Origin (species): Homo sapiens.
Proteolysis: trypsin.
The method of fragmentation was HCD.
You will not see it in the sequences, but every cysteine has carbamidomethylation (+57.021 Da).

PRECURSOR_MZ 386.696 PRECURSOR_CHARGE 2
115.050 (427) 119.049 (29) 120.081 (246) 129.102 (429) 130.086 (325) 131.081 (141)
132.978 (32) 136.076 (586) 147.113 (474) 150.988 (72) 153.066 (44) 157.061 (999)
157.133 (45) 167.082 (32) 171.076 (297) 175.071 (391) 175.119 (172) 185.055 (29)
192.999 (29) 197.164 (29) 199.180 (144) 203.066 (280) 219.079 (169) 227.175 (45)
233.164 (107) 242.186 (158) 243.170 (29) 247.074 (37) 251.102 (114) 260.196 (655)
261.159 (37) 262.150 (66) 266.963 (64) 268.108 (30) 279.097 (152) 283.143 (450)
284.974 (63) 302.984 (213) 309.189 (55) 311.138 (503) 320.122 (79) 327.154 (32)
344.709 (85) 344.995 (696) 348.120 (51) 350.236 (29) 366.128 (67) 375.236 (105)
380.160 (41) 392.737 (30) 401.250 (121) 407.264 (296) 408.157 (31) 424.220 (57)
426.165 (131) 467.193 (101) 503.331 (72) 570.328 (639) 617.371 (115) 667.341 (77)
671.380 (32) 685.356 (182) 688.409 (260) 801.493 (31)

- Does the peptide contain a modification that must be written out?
  Yes, it bears deamidation on N2.

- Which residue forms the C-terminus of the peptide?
  Lysine (K)

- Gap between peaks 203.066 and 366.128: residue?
  Gap: 163.062 | Match: tyrosine (Y) | Residue mass: 163.063

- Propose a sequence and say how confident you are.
  SN(deam)YFLK
Certainty: 0.99

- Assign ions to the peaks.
  147.11 = y1, 260.20 = y2, 407.26 = y3, 570.33 = y4, 685.36 = y5, 203.07 = b2, 366.13 = b3, 129.10 = y1-H2O, 130.09 = y1-NH3, 242.19 = y2-H2O, 243.17 = y2-NH3, 185.06 = b2-H2O, 348.12 = b3-H2O, 175.07 = a2, 424.22 = int(YFL), 426.17 = int(N(deam)YF), 120.08 = imm(F), 136.08 = imm(Y)

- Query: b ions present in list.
  b2 and b3.

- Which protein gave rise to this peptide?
  Putative ribosomal protein uL10-like (RPLP0P6, Q8NHW5), residues 11 to 16; it is shared, with other genes numbering 1.

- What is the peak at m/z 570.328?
  The ion at m/z 570.328 is y4, corresponding to the last 4 residues (YFLK), charge 1+.